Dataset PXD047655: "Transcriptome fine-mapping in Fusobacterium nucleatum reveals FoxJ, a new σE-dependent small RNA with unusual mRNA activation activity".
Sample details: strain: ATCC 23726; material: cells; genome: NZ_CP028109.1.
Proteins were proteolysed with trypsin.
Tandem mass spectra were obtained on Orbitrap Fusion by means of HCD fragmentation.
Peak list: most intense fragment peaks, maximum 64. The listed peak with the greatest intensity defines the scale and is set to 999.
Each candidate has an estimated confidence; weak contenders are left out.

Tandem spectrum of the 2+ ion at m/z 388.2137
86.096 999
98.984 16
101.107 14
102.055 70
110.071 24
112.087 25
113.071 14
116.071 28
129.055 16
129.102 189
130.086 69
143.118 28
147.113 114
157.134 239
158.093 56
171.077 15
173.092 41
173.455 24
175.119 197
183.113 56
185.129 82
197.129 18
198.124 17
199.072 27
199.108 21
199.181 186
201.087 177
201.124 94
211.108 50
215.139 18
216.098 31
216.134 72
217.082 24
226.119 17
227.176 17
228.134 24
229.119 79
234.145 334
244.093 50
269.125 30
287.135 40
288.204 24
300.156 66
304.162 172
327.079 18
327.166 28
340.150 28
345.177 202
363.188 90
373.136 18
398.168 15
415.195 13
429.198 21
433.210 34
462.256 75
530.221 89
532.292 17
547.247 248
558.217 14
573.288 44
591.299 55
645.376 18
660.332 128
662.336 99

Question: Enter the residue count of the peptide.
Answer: Peptide length = 7 residues.

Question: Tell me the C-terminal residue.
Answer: Lysine, K.

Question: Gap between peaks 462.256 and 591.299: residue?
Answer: The residue matching the gap of 129.043 is glutamate (E), residue mass 129.043.

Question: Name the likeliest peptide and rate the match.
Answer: LAEVESK
Match probability: 99%

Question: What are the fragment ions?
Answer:
- 86.096: immonium L/I
- 234.145: y2
- 157.134: a2
- 345.177: y3-H2O
- 129.102: y1-H2O
- 201.087: int AE
- 147.113: y1
- 662.336: y6
- 201.124: int EV-CO
- 363.188: y3
- 185.129: b2
- 229.119: int EV
- 462.256: y4
- 216.134: y2-H2O
- 102.055: immonium E
- 130.086: y1-NH3
- 300.156: int AEV
- 591.299: y5
- 211.108: int EV-H2O
- 573.288: y5-H2O
- 173.092: int AE-CO
- 199.072: int ES-H2O
- 217.082: int ES
- 429.198: int AEVE
- 101.107: immonium K

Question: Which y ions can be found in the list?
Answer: y1, y2, y3, y4, y5 and y6.

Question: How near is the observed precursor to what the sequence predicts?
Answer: The calculated m/z equals 388.2134; accordingly, the error equals +0.7 ppm.

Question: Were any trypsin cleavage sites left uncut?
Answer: No, none.